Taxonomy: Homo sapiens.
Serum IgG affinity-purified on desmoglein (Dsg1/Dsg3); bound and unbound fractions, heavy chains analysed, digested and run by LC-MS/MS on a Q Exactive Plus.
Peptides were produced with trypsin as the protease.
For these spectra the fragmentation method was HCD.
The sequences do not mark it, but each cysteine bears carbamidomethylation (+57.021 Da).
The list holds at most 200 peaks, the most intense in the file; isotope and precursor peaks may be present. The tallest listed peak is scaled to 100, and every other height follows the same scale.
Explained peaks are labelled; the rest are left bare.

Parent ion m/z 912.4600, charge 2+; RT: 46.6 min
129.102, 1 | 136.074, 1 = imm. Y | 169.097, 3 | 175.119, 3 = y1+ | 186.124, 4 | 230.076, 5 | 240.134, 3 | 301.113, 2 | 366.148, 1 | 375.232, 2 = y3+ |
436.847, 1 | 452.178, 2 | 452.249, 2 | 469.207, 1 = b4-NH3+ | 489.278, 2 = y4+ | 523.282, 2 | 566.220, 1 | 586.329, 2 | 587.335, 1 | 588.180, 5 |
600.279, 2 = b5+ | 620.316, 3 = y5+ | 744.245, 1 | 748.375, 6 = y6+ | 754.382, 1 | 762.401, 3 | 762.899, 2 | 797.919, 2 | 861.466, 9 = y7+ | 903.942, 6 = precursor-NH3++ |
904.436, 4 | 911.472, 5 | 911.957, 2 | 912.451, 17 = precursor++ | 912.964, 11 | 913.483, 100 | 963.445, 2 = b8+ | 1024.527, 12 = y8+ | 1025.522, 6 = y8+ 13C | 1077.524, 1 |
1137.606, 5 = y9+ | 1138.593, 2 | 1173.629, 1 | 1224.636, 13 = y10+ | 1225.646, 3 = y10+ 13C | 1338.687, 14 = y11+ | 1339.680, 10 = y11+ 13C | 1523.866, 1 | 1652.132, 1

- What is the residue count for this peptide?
  Peptide length = 15 residues.

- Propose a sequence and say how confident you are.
  (+43.01)-ENAKNSLYLQMNSLR (0.99)

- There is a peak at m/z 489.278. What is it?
  m/z 489.278 is y4+: the last 4 residues (NSLR), charge 1+.